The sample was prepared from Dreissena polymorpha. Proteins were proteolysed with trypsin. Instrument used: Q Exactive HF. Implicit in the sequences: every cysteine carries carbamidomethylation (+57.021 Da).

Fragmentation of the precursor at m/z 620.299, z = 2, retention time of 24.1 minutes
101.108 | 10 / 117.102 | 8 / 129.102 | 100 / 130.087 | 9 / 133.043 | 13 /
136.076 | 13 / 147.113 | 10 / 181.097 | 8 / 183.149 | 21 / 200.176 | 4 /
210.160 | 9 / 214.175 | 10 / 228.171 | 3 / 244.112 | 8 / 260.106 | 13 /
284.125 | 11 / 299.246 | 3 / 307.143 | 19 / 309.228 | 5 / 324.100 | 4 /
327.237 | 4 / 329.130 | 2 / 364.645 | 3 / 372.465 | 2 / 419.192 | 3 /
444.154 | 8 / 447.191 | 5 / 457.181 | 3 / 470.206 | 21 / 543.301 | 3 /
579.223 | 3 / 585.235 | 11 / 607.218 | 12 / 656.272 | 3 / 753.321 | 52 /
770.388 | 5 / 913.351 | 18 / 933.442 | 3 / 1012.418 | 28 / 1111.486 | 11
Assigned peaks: 101.11 -> a1 | 129.10 -> y1-18 | 130.09 -> y1-17 | 133.04 -> immonium C(cam) | 136.08 -> immonium Y | 147.11 -> y1 | 200.18 -> a2 | 210.16 -> b2-18 | 228.17 -> b2 | 260.11 -> internal-VC | 284.13 -> internal-PAD | 299.25 -> a3 | 307.14 -> y2 | 309.23 -> b3-18 | 324.10 -> internal-YC | 327.24 -> b3 | 329.13 -> internal-CPA | 444.15 -> internal-CPAD | 457.18 -> y7(2+) | 470.21 -> y3 | 585.24 -> y4 | 607.22 -> internal-PADYC | 656.27 -> y5 | 753.32 -> y6 | 770.39 -> b7 | 913.35 -> y7 | 933.44 -> b8 | 1012.42 -> y8 | 1111.49 -> y9
Assignment: KVVCPADYCK
Assignment confidence: firm, 99%
Not ruled out: none in contention
Calculated monoisotopic mass: 1238.5788 Da | Intensity explained: 84% | Bond coverage: 9 of 9 | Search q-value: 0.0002 | Neutral mass: 1238.583 Da | Residues whose order the peaks leave open: none